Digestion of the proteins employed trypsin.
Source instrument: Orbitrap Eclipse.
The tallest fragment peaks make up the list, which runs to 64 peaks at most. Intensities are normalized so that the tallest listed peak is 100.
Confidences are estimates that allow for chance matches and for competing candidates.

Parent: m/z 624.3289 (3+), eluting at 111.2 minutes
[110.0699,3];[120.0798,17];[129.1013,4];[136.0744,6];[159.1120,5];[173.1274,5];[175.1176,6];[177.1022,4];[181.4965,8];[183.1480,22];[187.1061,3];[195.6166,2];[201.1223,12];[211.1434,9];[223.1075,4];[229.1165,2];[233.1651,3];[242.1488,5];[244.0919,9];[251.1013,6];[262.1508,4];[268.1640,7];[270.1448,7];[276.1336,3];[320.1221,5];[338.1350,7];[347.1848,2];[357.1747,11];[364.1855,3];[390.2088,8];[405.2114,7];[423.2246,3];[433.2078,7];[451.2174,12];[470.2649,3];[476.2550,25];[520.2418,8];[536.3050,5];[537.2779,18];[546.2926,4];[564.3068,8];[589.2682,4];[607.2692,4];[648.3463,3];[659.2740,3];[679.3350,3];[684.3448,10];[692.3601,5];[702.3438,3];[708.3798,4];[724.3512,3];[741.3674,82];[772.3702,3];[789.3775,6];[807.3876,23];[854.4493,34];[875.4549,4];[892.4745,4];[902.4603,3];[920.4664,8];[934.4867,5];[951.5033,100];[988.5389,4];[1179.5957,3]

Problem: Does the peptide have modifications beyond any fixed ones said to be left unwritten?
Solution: No, nothing to report.

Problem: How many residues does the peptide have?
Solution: It contains 16 residues.

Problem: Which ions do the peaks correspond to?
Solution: {"175.1176": "y1 +R", "262.1508": "y2 +S", "390.2088": "y3 +Q", "537.2779": "y4 +F", "684.3448": "y5 +F", "741.3674": "y6 +G", "854.4493": "y7 +L", "951.5033": "y8 +P", "476.2550": "y8^2", "201.1223": "b2 +LS", "451.2174": "b4 +SY", "564.3068": "b5 +L", "692.3601": "b6 +Q", "807.3876": "b7 +D", "920.4664": "b8 +I", "270.1448": "b3-18", "433.2078": "b4-18", "546.2926": "b5-18", "789.3775": "b7-18", "902.4603": "b8-18", "173.1274": "a2", "423.2246": "a4", "536.3050": "a5", "892.4745": "a8", "183.1480": "int IP-28", "211.1434": "int IP", "223.1075": "int SY-28", "229.1165": "int DI", "242.1488": "int LQ", "244.0919": "int QD", "251.1013": "int SY", "268.1640": "int PLG", "276.1336": "int FQ", "320.1221": "int SSY-18", "338.1350": "int SSY", "357.1747": "int LQD", "364.1855": "int SYL", "405.2114": "int YLQ", "520.2418": "int YLQD", "120.0798": "imm(F)", "136.0744": "imm(Y)"}

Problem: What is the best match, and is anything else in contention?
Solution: LSSYLQDIPLGFFQSR [firm]

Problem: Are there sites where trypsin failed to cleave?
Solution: Zero missed sites.

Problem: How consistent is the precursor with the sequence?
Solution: +1.3 ppm, based on a calculated m/z of 624.3281.

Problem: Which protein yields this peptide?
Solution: Inner membrane complex protein 24 (TGME49_258470, A0A125YLP9), residues 110 to 125.

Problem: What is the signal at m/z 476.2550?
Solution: m/z 476.2550 is identified as y8^2, representing the last 8 residues (PLGFFQSR), charge 2+.